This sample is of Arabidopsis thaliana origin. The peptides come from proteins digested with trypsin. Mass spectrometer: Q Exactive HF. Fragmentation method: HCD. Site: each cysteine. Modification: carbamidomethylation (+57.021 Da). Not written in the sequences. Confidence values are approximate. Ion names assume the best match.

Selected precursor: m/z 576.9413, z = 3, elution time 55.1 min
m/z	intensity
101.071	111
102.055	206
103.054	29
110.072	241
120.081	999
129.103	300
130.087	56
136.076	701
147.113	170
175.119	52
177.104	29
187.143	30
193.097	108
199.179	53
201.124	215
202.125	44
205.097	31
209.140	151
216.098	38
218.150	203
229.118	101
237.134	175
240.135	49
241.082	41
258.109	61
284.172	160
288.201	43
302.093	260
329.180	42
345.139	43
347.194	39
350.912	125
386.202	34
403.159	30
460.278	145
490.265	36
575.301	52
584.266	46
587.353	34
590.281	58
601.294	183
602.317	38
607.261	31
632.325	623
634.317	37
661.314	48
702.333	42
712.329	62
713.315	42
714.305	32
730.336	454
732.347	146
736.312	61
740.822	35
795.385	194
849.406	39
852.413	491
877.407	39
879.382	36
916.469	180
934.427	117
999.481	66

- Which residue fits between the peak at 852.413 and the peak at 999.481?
  That is a gap of 147.068, so it matches phenylalanine (F) (residue mass 147.068).

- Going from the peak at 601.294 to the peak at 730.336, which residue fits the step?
  Observed difference: 129.042. Matching residue: glutamate (E). Residue mass: 129.043.

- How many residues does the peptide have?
  Number of residues: 15.

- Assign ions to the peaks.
  101.071 immonium Q
102.055 immonium E
120.081 b2-H2O 2+
129.103 y1-H2O
130.087 y1-NH3
136.076 immonium Y
147.113 y1
177.104 internal FG-CO
201.124 y2-NH3
202.125 y2-NH3 M+1
205.097 internal FG
216.098 internal SQ
218.150 y2
229.118 internal DL
240.135 b2-NH3
258.109 internal QE
329.180 y3-H2O
345.139 internal QES
347.194 y3
386.202 b3
460.278 y4
575.301 y5
584.266 b5-NH3
601.294 b5
632.325 y6
712.329 b6-H2O
713.315 b6-NH3
730.336 b6
795.385 y7
849.406 a7
852.413 y8
877.407 b7
934.427 b8
999.481 y9

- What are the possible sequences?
  #1 KQESQEFGYGDLEAK [very strong, 99%]

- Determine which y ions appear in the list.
  y1, y2, y3, y4, y5, y6, y7, y8 and y9.

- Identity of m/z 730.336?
  The ion b6 accounts for m/z 730.336: the first 6 residues (KQESQE), charge 1+.

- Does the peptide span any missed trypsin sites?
  The sequence shows 1: after K1.